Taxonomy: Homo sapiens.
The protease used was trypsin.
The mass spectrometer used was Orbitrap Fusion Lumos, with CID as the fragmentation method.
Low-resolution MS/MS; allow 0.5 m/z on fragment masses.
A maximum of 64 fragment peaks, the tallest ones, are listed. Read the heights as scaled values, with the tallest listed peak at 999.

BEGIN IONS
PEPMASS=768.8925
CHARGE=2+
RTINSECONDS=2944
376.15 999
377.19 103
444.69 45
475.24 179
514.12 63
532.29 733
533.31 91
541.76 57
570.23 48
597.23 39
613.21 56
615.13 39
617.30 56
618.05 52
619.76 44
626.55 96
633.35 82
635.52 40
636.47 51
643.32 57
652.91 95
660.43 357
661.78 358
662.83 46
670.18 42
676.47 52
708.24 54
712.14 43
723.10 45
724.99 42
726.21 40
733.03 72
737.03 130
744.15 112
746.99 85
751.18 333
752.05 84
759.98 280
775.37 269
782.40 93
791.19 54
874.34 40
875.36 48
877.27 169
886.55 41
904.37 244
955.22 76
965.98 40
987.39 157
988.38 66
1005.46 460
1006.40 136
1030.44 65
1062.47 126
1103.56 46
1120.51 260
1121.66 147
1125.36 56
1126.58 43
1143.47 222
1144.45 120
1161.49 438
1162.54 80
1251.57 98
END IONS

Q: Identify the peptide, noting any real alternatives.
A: ITAMDTEDQGVK[TMT6plex] 99%

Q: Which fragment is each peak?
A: y(1) = 376.15, y(1) 13C = 377.19, y(2) = 475.24, b(5)-H2O = 514.12, y(3) = 532.29, y(3) 13C = 533.31, b(6)-H2O = 615.13, y(9)²⁺ = 626.55, b(6) = 633.35, y(4)-NH3 = 643.32, y(10)-H2O²⁺ = 652.91, y(4) = 660.43, y(10)²⁺ = 661.78, parent-H2O²⁺ = 759.98, y(5) = 775.37, b(8) = 877.27, y(6) = 904.37, b(9)-H2O = 987.39, y(7) = 1005.46, y(7) 13C = 1006.40, b(10) = 1062.47, y(8)-NH3 = 1103.56, y(8) = 1120.51, y(8) 13C = 1121.66, b(11)-H2O = 1143.47, b(11) = 1161.49, b(11) 13C = 1162.54, y(9) = 1251.57